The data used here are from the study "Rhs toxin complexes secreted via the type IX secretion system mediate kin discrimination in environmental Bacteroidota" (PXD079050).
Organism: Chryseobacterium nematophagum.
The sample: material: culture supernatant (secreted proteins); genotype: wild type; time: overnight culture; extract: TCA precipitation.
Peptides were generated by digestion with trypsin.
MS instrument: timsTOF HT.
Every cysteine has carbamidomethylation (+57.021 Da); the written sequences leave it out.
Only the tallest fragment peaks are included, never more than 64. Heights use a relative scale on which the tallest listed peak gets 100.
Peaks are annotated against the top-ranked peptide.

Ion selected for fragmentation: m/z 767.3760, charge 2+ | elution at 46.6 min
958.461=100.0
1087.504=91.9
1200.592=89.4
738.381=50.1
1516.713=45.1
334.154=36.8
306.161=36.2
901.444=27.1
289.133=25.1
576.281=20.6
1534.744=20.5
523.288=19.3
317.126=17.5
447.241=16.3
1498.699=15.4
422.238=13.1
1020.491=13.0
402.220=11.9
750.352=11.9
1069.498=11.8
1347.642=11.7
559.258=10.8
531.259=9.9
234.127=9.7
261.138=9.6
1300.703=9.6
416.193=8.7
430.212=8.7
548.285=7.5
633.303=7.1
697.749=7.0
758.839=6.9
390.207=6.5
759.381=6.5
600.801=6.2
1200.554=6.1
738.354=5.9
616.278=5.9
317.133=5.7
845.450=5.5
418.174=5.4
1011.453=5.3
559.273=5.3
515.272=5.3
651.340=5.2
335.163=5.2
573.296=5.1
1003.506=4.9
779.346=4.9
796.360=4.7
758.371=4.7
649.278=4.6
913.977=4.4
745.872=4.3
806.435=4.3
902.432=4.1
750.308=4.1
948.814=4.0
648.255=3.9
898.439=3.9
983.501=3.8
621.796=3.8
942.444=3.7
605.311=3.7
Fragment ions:
m/z 422.238: y3
m/z 523.288: y4
m/z 651.340: y5
m/z 738.381: y6
m/z 901.444: y7
m/z 958.461: y8
m/z 1087.504: y9
m/z 1200.592: y10
m/z 600.801: y10^2
m/z 1347.642: y11
m/z 334.154: b2
m/z 447.241: b3
m/z 576.281: b4
m/z 633.303: b5
m/z 796.360: b6
m/z 1011.453: b8
m/z 1069.498: y9-H2O
m/z 306.161: a2
m/z 548.285: a4
m/z 605.311: a5
m/z 758.371: prec-H2O^2
Likeliest peptide: WFLEGYSQTFQK (confident)
Explained intensity: 61%
Bonds covered: 9 of 11
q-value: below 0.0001
Order not shown by the fragments: F10-K12